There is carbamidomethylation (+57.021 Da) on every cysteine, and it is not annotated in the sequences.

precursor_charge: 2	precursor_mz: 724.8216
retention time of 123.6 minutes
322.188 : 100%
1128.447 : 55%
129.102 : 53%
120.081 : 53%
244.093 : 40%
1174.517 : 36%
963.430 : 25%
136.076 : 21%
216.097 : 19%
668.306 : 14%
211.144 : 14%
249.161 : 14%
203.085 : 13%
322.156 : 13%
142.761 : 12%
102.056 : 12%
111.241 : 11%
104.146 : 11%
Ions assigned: 102.056 [imm E], 136.076 [imm Y], 216.097 [a2], 244.093 [b2], 322.156 [y2], 963.430 [y7]
Top hit: NELESYIYDM[Oxidation]R
Confidence: 0.90
Next best: nothing close
PTMs: oxidation on M10; Chemical formula: C62H93N15O23S; Calculated monoisotopic mass: 1447.6289 Da; Share of listed intensity explained: 25%; Bonds covered: 3 of 10; Observed mass: 1447.629 Da

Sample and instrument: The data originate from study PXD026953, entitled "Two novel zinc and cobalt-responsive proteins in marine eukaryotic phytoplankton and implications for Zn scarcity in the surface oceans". The digesting enzyme was trypsin. What were the spectra measured on? Q Exactive.